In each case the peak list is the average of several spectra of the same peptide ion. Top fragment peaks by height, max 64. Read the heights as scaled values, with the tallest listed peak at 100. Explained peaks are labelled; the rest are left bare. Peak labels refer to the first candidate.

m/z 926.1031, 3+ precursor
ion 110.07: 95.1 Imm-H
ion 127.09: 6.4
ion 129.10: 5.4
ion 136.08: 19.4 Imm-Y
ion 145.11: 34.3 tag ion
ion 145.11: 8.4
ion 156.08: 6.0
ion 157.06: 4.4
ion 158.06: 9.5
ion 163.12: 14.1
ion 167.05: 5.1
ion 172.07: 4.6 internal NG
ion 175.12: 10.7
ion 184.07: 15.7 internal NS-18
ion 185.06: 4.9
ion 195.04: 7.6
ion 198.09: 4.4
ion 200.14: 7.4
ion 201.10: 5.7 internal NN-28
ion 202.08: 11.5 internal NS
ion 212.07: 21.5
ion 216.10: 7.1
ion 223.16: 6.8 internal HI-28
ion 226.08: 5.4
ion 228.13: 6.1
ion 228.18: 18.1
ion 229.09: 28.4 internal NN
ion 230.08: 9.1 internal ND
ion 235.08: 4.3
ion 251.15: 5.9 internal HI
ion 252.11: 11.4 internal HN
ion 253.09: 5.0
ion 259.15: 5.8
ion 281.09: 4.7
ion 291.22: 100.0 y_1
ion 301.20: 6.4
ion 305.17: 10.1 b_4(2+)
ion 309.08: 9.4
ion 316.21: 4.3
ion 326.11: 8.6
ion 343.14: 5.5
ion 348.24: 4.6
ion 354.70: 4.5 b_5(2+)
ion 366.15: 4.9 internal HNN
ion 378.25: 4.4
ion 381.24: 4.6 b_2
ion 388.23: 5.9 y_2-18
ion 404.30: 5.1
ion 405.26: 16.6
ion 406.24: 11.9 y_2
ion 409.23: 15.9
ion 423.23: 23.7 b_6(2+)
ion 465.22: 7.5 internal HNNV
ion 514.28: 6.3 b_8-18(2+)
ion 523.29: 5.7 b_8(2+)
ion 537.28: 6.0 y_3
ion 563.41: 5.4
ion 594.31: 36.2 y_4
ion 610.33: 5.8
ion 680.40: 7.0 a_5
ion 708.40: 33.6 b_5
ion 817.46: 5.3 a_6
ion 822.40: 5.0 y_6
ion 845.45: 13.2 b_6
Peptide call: (itraq4)-VHNNVHISANSNDGTSYNNGMDK(itraq4)
Assignment confidence: 90%
Runners-up: nothing close
Chemical formula: C108[13C]6H178N36[15N]2O41S; Monoisotopic mass: 2775.2874 Da; Intensity explained: 67%; Bond coverage: 10 of 22; Order not shown by the fragments: V1-H2, I7-S8, A9-Y17

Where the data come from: Biological source: Plasmodium falciparum. Precursor fragmentation: HCD.